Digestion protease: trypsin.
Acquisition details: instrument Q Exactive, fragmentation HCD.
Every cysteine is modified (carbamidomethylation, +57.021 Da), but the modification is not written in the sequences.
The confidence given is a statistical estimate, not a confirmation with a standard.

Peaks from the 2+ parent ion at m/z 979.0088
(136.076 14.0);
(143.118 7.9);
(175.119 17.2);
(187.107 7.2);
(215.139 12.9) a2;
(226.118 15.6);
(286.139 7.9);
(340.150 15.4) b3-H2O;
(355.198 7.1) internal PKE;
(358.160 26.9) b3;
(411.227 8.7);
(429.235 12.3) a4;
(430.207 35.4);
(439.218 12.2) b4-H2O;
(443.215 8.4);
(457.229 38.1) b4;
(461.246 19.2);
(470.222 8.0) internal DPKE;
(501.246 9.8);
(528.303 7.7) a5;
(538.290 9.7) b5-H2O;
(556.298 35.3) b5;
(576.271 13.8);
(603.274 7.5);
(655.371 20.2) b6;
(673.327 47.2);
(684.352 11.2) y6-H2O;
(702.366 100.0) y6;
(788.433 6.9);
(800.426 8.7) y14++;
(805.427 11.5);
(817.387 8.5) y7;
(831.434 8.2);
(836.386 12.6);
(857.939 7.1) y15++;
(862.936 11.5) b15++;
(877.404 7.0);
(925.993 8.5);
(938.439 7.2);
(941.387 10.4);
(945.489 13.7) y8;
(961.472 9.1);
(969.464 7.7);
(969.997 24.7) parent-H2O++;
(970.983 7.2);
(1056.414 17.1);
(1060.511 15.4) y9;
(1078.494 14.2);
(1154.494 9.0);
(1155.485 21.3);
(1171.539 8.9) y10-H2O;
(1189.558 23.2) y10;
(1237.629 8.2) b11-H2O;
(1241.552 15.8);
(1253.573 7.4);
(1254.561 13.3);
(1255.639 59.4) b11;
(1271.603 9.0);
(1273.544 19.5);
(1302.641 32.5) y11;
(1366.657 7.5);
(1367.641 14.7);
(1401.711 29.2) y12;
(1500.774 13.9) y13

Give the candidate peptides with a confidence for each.
EIDVVVLEDKDPKEDTL
Conf.: 99%